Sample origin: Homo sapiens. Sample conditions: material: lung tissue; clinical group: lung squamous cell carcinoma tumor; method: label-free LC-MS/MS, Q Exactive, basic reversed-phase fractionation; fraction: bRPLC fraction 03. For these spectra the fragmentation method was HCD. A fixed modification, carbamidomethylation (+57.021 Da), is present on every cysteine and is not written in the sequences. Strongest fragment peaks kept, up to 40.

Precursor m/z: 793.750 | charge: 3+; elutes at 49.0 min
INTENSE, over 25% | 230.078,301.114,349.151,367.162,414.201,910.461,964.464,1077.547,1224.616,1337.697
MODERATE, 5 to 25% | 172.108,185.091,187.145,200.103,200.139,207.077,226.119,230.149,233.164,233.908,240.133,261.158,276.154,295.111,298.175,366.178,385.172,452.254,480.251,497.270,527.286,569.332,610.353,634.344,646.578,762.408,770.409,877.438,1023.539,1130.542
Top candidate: QATTIIADNIIFLSDQTKEKE selected as M+1 (0.60) / QATTIIADN[Deamidated]IIFLSDQTKEKE (0.30)
Either deamidation, or the instrument picked a heavier isotope.
Labelled peaks under the best match: y2 276.15, y5 634.34, y6 762.41, y7 877.44, y8 964.46, y9 1077.55, y10 1224.62, y11 1337.70, b2 200.10, b4-NH3 385.17, b5-H2O 497.27, b6-H2O 610.35, b9-H2O 910.46, b10-H2O 1023.54, a2 172.11, int(DN) 230.08, int(TK) 230.15, int(ADN) 301.11, int(IADN) 414.20